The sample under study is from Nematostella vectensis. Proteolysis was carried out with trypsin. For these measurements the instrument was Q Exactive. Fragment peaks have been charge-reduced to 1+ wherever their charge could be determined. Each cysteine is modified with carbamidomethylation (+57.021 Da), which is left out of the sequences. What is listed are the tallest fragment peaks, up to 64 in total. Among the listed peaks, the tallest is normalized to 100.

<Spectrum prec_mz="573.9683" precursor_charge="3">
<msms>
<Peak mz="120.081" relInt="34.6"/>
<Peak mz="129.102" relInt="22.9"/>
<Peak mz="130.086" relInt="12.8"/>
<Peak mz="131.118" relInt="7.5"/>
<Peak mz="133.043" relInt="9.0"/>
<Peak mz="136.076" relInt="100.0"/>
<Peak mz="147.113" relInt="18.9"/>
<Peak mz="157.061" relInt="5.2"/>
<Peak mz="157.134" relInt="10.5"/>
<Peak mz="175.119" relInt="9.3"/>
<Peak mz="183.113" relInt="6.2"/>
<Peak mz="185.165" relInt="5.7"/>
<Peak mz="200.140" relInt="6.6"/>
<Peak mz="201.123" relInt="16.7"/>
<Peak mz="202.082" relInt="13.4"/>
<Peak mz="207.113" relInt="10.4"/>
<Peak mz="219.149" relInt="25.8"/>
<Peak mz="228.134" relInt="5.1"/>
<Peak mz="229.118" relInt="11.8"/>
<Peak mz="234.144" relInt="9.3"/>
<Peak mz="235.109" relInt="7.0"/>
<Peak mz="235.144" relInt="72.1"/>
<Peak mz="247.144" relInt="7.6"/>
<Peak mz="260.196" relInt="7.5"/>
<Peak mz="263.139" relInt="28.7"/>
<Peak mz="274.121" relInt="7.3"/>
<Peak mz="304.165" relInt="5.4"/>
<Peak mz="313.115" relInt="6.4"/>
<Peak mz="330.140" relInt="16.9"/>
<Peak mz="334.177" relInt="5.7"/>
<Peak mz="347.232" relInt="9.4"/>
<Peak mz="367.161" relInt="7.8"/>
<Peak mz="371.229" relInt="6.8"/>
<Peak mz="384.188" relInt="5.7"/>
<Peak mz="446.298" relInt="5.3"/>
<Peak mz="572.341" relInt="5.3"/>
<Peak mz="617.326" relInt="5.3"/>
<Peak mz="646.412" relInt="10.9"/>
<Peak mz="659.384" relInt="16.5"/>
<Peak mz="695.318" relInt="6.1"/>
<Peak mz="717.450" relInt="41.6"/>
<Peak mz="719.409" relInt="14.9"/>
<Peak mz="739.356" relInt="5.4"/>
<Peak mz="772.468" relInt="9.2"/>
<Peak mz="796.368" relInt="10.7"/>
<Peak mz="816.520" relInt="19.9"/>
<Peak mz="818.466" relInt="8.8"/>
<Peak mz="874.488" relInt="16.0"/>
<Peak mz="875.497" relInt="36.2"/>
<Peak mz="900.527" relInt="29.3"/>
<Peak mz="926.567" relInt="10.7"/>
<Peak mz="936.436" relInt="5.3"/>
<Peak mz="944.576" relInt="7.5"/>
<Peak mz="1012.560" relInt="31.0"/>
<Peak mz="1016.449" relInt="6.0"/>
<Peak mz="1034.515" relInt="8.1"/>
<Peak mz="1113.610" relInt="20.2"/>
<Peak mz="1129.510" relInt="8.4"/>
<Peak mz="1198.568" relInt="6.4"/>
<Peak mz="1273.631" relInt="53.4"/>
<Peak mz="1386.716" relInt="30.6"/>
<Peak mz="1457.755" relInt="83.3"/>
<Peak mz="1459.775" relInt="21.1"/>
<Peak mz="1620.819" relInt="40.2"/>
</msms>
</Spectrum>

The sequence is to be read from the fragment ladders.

Neutral precursor mass: 1718.883 Da, from m/z 573.9683 at charge 3+.

y ions: C-terminus first, starting mass water plus a proton (19.018):
y1 147.113: +128.095 = K
y2 260.196: +113.083 = L/I
y? 572.341: +312.145 = an open gap
y? 719.409: +147.068 = F
y? 875.497: +156.088 = a gap that fits R, or G + V (order open)
y? 1012.560: +137.063 = H
y? 1113.610: +101.050 = T
y? 1273.631: +160.021 = C(+57.02)
y? 1386.716: +113.085 = L/I
y? 1457.755: +71.039 = A
y? 1620.819: +163.064 = Y
Difference between MH+ and the last y ion: 99.07 = V

b series, read from the N-terminus, beginning at a proton (1.007):
b2 263.139: +262.132 = a gap that fits V + Y (order open)
b3 334.177: +71.038 = A

Reading, N- to C-terminus: VYALCTH(156.088 Da)F(312.145 Da)LK (unresolved stretches are given as masses). Any L could be I.

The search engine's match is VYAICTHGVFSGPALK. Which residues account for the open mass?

156.088 = GV (calculated 156.090)
312.145 = SGPA (calculated 312.143)
Calculated mass 1718.881 Da; observed 1718.883 Da.

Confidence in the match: secure, 99%
Assigned peaks: 120.08 (imm. F), 129.10 (y(1)-H2O+), 130.09 (y(1)-NH3+), 133.04 (imm. C(cam)), 136.08 (imm. Y), 147.11 (y(1)+), 207.11 (internal YA-CO), 219.15 (internal VF-CO), 235.11 (internal YA), 235.14 (a(2)+), 247.14 (internal VF), 260.20 (y(2)+), 263.14 (b(2)+), 274.12 (internal IC), 304.17 (internal GVF), 334.18 (b(3)+), 572.34 (y(6)+), 719.41 (y(7)+), 875.50 (y(9)+), 1012.56 (y(10)+), 1113.61 (y(11)+), 1273.63 (y(12)+), 1386.72 (y(13)+), 1457.76 (y(14)+), 1620.82 (y(15)+)